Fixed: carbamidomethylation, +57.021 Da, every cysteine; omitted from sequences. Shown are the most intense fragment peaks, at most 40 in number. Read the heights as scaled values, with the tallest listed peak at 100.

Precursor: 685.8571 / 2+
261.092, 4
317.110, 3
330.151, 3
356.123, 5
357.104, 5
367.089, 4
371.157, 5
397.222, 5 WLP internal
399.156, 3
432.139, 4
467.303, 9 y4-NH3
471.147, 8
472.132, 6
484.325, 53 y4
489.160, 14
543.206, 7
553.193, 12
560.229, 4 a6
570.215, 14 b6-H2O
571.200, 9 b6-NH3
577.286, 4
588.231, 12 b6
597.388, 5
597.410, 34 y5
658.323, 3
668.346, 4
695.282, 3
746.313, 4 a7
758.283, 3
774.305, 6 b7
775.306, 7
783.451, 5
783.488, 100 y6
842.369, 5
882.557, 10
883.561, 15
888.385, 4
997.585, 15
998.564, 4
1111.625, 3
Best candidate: GDTNEAWLPLVR
Estimated probability: 0.90
Monoisotopic mass: 1369.6990 Da; Precursor error: +0.5 ppm; Bonds covered: 3 of 11; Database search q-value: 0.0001; Residues whose order the peaks leave open: G1-A6, P9-R12

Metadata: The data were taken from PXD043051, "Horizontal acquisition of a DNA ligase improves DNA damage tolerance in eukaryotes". Sample source (organism): Adineta vaga. Recorded for this sample: material: whole animal soluble protein extract. Protease for the digest: trypsin. The instrument was timsTOF Pro.